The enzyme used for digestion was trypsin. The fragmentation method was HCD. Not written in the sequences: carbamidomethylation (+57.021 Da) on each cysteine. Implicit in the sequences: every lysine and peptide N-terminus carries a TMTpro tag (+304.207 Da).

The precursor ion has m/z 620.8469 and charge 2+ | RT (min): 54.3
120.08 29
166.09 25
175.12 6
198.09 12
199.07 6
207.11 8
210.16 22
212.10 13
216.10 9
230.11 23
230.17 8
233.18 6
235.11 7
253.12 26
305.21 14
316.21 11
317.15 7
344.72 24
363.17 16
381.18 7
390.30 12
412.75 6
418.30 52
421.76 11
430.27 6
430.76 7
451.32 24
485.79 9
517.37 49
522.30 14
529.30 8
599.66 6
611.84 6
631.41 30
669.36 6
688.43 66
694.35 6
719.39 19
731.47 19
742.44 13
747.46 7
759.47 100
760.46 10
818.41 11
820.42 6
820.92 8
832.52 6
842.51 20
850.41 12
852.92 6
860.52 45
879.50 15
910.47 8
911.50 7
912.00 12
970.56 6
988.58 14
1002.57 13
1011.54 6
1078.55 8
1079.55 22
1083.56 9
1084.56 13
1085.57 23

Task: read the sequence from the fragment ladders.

The precursor m/z of 620.8469 at charge 2+ translates to a neutral mass of 1239.679 Da.

In the y series, reading runs from the C-terminus and begins at water plus a proton (19.018):
y1 166.09: +147.07 = F
y2 253.12: +87.03 = S
y3 381.18: +128.06 = Q
How far from the last y ion to MH+? 859.51 = a gap of unknown composition

b ions read from the N-terminal end; the starting point is a proton (1.007):
b1 418.30: +417.29 = L/I with the terminal +304.21
b2 517.37: +99.07 = V
b3 631.41: +114.04 = N
b4 688.43: +57.02 = G
b5 759.47: +71.04 = A
b6 860.52: +101.05 = T
b7 988.58: +128.06 = Q
What remains between the final b ion and the whole peptide (MH+, less water)? 234.10 = a mass that would fit A + Y, or F + S, or H + P

Assigned peptide LVNGATQSF, theoretical mass 1239.678 Da. Telling L from I takes more than these masses.

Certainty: almost certain, 99%
Fragment matches:
120.08	Imm-F
166.09	y1
198.09	internal-QS-H2O
212.10	internal-TQ-H2O
216.10	internal-QS
230.11	internal-TQ
235.11	y2-H2O
253.12	y2
305.21	whole tag
317.15	internal-TQS
363.17	y3-H2O
381.18	y3
390.30	a1
418.30	b1
517.37	b2
611.84	precursor-H2O^2
631.41	b3
688.43	b4
731.47	a5
742.44	b5-NH3
759.47	b5
832.52	a6
842.51	b6-H2O
860.52	b6
970.56	b7-H2O
988.58	b7